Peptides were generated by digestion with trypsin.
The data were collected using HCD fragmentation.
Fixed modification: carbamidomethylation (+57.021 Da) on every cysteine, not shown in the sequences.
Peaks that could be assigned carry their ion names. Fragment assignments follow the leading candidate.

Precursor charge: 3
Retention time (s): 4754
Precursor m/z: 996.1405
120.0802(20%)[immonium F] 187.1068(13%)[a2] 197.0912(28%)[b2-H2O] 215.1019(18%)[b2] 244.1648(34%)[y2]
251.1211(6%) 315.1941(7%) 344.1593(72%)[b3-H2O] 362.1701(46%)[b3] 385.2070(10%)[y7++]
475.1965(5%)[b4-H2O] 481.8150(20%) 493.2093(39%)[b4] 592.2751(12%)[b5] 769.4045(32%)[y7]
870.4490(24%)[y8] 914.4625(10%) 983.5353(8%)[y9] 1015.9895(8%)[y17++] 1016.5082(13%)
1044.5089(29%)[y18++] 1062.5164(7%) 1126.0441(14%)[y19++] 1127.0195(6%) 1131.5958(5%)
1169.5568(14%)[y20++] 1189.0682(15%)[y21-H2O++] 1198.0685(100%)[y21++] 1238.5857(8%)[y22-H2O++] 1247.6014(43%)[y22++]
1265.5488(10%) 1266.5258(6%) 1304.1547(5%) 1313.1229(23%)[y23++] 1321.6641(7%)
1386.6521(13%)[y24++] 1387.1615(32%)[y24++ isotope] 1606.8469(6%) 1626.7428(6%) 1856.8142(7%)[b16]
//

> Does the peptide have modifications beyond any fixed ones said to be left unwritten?
Yes, it has acetylation on the N-terminus.

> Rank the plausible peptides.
{"[+42.0106]-ATFMVGSYGPRPEEYEFLTPVEEAPK": "99%"}

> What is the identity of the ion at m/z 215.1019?
m/z 215.1019: b2, the first 2 residues (AT), charge 1+.